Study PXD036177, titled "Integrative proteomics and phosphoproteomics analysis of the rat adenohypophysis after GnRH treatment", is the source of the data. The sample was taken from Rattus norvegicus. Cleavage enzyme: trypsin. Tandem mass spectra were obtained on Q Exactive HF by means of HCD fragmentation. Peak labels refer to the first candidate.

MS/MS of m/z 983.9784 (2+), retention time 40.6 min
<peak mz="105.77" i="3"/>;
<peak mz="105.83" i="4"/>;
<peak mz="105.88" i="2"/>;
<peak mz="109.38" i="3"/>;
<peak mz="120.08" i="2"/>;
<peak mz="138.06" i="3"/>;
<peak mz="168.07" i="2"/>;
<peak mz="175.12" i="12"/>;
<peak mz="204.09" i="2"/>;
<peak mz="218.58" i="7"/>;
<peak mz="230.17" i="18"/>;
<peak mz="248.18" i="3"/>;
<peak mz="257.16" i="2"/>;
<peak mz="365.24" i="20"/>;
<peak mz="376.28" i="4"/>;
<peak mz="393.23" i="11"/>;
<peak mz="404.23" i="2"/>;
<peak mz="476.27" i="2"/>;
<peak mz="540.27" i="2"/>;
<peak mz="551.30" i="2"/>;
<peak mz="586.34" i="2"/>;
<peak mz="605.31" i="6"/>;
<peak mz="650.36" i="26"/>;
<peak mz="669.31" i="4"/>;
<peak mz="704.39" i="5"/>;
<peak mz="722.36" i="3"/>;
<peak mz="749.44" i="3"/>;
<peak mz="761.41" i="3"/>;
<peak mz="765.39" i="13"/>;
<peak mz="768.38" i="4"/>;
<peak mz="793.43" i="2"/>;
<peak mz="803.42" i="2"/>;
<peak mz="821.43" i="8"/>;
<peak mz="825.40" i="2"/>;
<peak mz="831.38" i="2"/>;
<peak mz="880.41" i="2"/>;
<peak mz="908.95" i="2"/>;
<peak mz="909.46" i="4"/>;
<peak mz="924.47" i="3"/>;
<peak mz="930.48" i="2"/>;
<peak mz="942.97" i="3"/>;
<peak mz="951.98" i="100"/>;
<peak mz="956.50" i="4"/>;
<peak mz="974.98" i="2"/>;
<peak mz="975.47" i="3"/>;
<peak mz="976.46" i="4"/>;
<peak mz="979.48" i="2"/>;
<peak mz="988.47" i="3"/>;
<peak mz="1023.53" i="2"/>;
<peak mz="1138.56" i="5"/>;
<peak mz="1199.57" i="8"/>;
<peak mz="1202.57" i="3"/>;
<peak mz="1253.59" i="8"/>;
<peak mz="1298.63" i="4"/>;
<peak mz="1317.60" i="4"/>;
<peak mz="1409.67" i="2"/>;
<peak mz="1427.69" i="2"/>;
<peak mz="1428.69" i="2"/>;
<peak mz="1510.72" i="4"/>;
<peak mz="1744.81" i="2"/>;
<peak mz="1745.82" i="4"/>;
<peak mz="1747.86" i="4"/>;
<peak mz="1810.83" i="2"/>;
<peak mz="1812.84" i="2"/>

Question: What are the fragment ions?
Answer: y1 at 175.12, y5 at 650.36, y6 at 765.39, y7 at 880.41, y8 at 979.48, y10 at 1199.57, y11 at 1298.63, y12 at 1427.69, b1 at 393.23, b2 at 540.27, b3 at 669.31, b4 at 768.38, b5 at 825.40, b6 at 988.47, b8 at 1202.57, b9 at 1317.60, y2-NH3 at 257.16, y3-NH3 at 404.23, y12-H2O at 1409.67, y13-CH4SO at 1510.72, b2-CH4SO at 476.27, b3-CH4SO at 605.31, b5-CH4SO at 761.41, b6-CH4SO at 924.47, b7-CH4SO at 1023.53, b8-CH4SO at 1138.56, b9-CH4SO at 1253.59, a1 at 365.24, precursor-CH4SO^2+ at 951.98, precursor-H2O^2+ at 974.98, precursor-NH3^2+ at 975.47, immonium F at 120.08, tag ion at 230.17, y12 isotope at 1428.69

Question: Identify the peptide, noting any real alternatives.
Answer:
1. [+229.1629]-YM[+15.9949]EVGYVDDTQFVR (very strong, 99%)

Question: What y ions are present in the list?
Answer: y1, y5, y6, y7, y8, y10, y11 and y12.

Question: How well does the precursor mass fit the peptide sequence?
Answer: Expected m/z 983.9745; deviation +3.9 ppm.